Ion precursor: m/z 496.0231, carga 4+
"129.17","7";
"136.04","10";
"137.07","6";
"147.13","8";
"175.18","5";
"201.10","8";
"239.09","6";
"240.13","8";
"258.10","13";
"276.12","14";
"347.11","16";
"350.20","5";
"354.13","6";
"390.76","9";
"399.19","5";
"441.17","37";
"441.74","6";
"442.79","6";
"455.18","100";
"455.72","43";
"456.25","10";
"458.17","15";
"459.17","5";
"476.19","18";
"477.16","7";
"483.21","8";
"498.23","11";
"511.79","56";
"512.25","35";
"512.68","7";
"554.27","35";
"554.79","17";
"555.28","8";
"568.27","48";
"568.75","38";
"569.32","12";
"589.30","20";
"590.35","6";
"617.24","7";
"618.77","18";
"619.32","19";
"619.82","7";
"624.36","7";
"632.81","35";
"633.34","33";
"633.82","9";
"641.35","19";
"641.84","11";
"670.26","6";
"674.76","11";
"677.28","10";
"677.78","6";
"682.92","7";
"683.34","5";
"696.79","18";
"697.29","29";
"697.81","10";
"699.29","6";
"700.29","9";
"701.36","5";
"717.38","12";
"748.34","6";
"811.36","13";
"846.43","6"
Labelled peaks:
mz,ion
147.13,y1 +K
276.12,y2 +E
347.11,y3 +A
476.19,y4 +E
589.30,y5 +I
717.38,y6 +Q
846.43,y7 +E
554.27,b5
390.76,b7++ +PE
455.18,b8++ +E
511.79,b9++ +I
568.27,b10++ +L
632.81,b11++ +E
697.29,b12++ +Q
258.10,y2-H2O
458.17,y4-H2O
699.29,y6-H2O
700.29,y6-NH3
477.16,y4 13C
590.35,y5 13C
701.36,y6-NH3 13C
Best candidate: RAGLRPEEILEQIEAEK
Est. probability: 0.99
PTMs: none
Molecular formula: C85H145N25O29
Error: -0.4 ppm
Bonds covered: 11 of 16
Source protein: NAD(P)H-quinone oxidoreductase subunit I (ndhI, Q115G6)
Protein positions: 180-196
Taxon: Trichodesmium erythraeum
Observed mass: 1980.063 Da
Order not shown by the fragments: R1-R5, P6-E7

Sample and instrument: Sampled organism(s): Trichodesmium erythraeum IMS101. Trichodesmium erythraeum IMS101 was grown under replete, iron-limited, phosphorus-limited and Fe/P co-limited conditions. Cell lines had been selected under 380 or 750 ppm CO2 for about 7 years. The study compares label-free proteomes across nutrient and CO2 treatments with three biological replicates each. Protein cleavage by trypsin. Recorded on Orbitrap Fusion. Expect fragment mass errors of up to 0.5 m/z.